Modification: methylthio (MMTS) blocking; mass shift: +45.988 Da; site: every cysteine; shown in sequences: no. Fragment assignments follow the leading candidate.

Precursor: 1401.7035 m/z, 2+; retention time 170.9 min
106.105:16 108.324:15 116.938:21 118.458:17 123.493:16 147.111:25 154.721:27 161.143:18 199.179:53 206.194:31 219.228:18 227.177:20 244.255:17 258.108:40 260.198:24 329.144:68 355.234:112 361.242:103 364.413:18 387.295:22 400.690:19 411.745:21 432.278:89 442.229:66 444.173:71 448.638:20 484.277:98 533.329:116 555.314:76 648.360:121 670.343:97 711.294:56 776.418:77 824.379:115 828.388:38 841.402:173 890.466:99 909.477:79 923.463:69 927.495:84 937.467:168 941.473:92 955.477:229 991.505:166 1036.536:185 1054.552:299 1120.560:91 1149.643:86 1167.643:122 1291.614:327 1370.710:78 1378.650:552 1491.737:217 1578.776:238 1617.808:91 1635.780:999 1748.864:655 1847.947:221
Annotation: -
Putative IDs: not identified
Measured neutral mass: 2801.392 Da

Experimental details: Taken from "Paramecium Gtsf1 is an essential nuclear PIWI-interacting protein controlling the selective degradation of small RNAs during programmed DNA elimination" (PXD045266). Species: Paramecium triaurelia. Experimental condition: strain: 51; material: whole cells; time: about 1.5 h before onset of autogamy; extract: anti-FLAG immunoprecipitation. Digestion enzyme: trypsin. Which instrument? LTQ Orbitrap Elite.